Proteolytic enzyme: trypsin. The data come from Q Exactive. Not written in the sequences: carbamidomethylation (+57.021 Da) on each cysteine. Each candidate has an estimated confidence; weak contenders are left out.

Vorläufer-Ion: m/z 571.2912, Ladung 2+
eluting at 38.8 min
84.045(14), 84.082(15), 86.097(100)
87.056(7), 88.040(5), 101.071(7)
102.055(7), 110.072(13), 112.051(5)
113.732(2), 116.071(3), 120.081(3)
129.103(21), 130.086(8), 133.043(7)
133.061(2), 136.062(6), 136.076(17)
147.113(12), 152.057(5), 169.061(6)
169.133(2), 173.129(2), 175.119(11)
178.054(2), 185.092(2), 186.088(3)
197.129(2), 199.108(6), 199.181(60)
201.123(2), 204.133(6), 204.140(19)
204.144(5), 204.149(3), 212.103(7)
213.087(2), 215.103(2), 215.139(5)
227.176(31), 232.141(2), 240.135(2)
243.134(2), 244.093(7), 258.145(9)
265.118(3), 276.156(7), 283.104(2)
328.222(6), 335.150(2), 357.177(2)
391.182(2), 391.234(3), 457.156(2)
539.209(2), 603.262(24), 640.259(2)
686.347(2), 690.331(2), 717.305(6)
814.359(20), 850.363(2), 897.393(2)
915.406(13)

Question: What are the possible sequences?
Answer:
1. LITPNPDDEK	99%

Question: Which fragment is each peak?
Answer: immonium E-H2O = 84.045; immonium K-NH3 = 84.082; immonium L/I = 86.097; immonium N = 87.056; immonium D = 88.040; immonium E = 102.055; y1-H2O+ = 129.103; y1-NH3+ = 130.086; y1+ = 147.113; internal PD-CO = 185.092; internal IT-H2O = 197.129; internal TP = 199.108; a2+ = 199.181; internal PN = 212.103; internal PD = 213.087; internal IT = 215.139; b2+ = 227.176; y2-H2O+ = 258.145; y2+ = 276.156; b3+ = 328.222; y3+ = 391.182; internal PDDE = 457.156; internal PNPDD = 539.209; y5+ = 603.262; y6+ = 717.305; y7+ = 814.359; y8-H2O+ = 897.393; y8+ = 915.406

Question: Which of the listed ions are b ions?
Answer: b2 and b3.

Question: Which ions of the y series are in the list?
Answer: y1, y2, y3, y5, y6, y7 and y8.

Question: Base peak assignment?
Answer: m/z 86.097 = immonium L/I; the immonium ion of leucine or isoleucine.

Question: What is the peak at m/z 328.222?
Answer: Ion: b3+. m/z: 328.222. Corresponds to the first 3 residues (LIT), charge 1+.